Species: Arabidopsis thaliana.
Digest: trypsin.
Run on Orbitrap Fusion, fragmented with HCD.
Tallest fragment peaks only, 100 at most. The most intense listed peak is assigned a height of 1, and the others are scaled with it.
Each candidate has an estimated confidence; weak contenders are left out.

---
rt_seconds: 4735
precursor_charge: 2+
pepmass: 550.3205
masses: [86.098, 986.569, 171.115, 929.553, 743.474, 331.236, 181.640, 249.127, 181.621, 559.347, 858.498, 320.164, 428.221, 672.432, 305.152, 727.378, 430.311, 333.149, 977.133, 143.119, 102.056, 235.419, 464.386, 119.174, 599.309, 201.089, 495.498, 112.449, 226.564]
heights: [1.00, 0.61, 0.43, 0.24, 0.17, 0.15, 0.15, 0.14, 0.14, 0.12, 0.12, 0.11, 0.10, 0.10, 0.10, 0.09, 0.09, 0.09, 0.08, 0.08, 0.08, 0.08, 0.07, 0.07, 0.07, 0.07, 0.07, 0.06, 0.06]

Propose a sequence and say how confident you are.
IGADAIEVALK (99%)

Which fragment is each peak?
m/z 86.098: imm. L/I
m/z 102.056: imm. E
m/z 143.119: a2
m/z 171.115: b2
m/z 331.236: y3
m/z 428.221: b5
m/z 430.311: y4
m/z 559.347: y5
m/z 672.432: y6
m/z 743.474: y7
m/z 858.498: y8
m/z 929.553: y9
m/z 986.569: y10

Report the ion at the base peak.
mz=86.098; ion=imm. L/I; description=the immonium ion of leucine or isoleucine